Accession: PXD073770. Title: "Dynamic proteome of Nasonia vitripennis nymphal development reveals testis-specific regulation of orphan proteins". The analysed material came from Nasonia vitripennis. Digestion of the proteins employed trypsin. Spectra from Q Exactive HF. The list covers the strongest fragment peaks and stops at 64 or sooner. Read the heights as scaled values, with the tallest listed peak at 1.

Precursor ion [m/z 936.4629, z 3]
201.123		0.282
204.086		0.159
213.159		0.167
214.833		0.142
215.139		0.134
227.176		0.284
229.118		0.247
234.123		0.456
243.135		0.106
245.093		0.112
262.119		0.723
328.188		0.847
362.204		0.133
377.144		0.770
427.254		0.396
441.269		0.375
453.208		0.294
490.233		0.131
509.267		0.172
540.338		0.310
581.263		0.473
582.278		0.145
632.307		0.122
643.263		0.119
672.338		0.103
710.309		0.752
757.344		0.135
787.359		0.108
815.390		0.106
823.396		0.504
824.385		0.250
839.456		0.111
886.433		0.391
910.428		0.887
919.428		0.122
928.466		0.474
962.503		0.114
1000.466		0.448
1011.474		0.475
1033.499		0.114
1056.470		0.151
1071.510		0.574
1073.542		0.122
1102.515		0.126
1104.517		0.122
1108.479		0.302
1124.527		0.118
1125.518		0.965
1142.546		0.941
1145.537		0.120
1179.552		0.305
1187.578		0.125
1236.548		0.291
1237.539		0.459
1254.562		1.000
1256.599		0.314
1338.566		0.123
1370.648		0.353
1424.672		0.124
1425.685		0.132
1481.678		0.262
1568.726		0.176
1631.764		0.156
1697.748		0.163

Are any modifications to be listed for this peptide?
None to report.

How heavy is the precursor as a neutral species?
2806.367 Da, obtained as 3 × (m/z − 1.00728).

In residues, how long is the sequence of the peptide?
Its length is 26 residues.

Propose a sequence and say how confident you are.
1. LDVLVNNAGTLESGGIENTSLEQYDR | 0.99

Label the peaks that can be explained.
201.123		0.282 [a2+]
204.086		0.159 [unassigned]
213.159		0.167 [internal-VL]
214.833		0.142 [unassigned]
215.139		0.134 [internal-TL]
227.176		0.284 [unassigned]
229.118		0.247 [b2+]
234.123		0.456 [unassigned]
243.135		0.106 [internal-LE]
245.093		0.112 [unassigned]
262.119		0.723 [unassigned]
328.188		0.847 [b3+]
362.204		0.133 [unassigned]
377.144		0.770 [unassigned]
427.254		0.396 [internal-DVLV]
441.269		0.375 [b4+]
453.208		0.294 [y3+]
490.233		0.131 [unassigned]
509.267		0.172 [unassigned]
540.338		0.310 [b5+]
581.263		0.473 [y4+]
582.278		0.145 [unassigned]
632.307		0.122 [unassigned]
643.263		0.119 [unassigned]
672.338		0.103 [unassigned]
710.309		0.752 [y5+]
757.344		0.135 [unassigned]
787.359		0.108 [unassigned]
815.390		0.106 [unassigned]
823.396		0.504 [y6+]
824.385		0.250 [unassigned]
839.456		0.111 [b8+]
886.433		0.391 [unassigned]
910.428		0.887 [y7+]
919.428		0.122 [unassigned]
928.466		0.474 [unassigned]
962.503		0.114 [unassigned]
1000.466		0.448 [unassigned]
1011.474		0.475 [y8+]
1033.499		0.114 [unassigned]
1056.470		0.151 [unassigned]
1071.510		0.574 [unassigned]
1073.542		0.122 [unassigned]
1102.515		0.126 [unassigned]
1104.517		0.122 [unassigned]
1108.479		0.302 [y9-NH3+]
1124.527		0.118 [unassigned]
1125.518		0.965 [y9+]
1142.546		0.941 [unassigned]
1145.537		0.120 [unassigned]
1179.552		0.305 [unassigned]
1187.578		0.125 [unassigned]
1236.548		0.291 [y10-H2O+]
1237.539		0.459 [y10-NH3+]
1254.562		1.000 [y10+]
1256.599		0.314 [unassigned]
1338.566		0.123 [unassigned]
1370.648		0.353 [unassigned]
1424.672		0.124 [y12+]
1425.685		0.132 [y12+ 13C]
1481.678		0.262 [y13+]
1568.726		0.176 [y14+]
1631.764		0.156 [unassigned]
1697.748		0.163 [y15+]

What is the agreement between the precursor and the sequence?
The calculated m/z comes out at 936.4613, for an error of +1.7 ppm.

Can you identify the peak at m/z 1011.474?
Ion y8+ is the peak at m/z 1011.474: the last 8 residues (TSLEQYDR), charge 1+.

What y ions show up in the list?
y3, y4, y5, y6, y7, y8, y9, y10, y12, y13, y14 and y15.